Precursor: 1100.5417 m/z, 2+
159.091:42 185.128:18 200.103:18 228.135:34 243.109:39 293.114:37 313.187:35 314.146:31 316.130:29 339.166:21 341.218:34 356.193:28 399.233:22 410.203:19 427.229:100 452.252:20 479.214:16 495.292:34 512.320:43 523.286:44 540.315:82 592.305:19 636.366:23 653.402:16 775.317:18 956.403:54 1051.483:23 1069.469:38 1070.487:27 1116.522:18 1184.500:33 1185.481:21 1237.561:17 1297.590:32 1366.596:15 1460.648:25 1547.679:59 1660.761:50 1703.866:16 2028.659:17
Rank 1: LAQNILSYLDLKSDEWEY (0.99)
Modifications: none; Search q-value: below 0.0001; Order not fixed by the main ion series: L1-A2, K12-E15, W16-Y18
Assigned peaks:
159.091 immonium W
185.128 b2
200.103 AQ internal
228.135 NI internal
243.109 QN internal
293.114 y2-H2O
313.187 b3
314.146 AQN internal
316.130 EW internal
341.218 NIL internal
356.193 QNI internal
399.233 a4
410.203 b4-NH3
427.229 b4
479.214 SYLD internal
512.320 a5
523.286 b5-NH3
540.315 b5
636.366 b6-NH3
653.402 b6
956.403 y7
1051.483 y8-H2O
1069.469 y8
1184.500 y9
1297.590 y10
1460.648 y11
1547.679 y12
1660.761 y13
1703.866 b15

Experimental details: Material from Homo sapiens was analysed. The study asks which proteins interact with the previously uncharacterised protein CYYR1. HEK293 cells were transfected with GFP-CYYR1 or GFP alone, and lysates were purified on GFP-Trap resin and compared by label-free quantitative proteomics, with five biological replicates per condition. Experimental condition: strain: HEK293; material: cell lysate; extract: GFP-Trap affinity pull-down. Protein cleavage by trypsin. Measured on Q Exactive HF-X (HCD).